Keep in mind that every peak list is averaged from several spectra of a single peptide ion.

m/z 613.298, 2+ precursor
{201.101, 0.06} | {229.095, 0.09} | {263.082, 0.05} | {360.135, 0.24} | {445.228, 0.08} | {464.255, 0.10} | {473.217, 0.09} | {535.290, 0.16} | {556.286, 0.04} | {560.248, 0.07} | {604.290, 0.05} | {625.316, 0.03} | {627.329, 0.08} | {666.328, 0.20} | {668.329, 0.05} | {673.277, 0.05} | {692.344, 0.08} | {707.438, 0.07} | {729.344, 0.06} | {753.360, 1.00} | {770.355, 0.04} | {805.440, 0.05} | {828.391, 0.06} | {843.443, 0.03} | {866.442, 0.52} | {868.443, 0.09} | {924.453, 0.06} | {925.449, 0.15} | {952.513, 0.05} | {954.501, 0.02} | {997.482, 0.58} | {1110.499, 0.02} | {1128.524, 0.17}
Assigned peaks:
- 464.255: y4
- 535.290: y5
- 666.328: y6
- 753.360: y7
- 866.442: y8
- 997.482: y9
- 1128.524: y10
- 229.095: b2
- 360.135: b3
- 473.217: b4
- 560.248: b5
- 1110.499: y10-H2O
- 673.277: b6-H2O
- 201.101: a2
- 445.228: a4
- 263.082: int MM
Suggested sequence: PMMISMAAAFR
Reliability: 99%
Modified residues: none | Calculated mass: 1224.5817 Da | Order not fixed by the main ion series: A8-R11

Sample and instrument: Derived from Zea mays. The method of fragmentation was CID.